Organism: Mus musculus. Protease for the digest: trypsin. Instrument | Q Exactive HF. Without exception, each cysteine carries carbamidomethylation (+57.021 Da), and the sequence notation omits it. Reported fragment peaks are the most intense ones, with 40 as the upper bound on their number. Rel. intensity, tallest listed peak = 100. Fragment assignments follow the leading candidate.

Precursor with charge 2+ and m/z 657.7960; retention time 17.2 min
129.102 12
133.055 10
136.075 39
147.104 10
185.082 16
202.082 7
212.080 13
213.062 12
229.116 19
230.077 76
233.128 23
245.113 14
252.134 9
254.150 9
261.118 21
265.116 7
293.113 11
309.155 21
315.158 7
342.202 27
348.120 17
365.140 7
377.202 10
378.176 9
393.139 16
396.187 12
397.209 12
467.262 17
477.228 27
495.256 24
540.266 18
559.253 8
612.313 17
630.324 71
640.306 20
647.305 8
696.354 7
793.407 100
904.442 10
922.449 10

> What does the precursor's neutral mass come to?
Using (m/z − 1.00728) × 2, the mass is 1313.577 Da.

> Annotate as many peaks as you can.
y_3 (377.202); y_4 (540.266); y_6 (696.354); y_7 (793.407); y_7 2+ (397.209); y_8 (922.449); b_2 (230.077); b_3 (393.139); y_1-H2O (129.102); y_8-H2O (904.442); a_2 (202.082); a_3 (365.140); int(PGV) (254.150); int(PGVYTE) (647.305); imm Y (136.075)

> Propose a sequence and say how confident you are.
{"DNYEPGVYTEK": 0.99}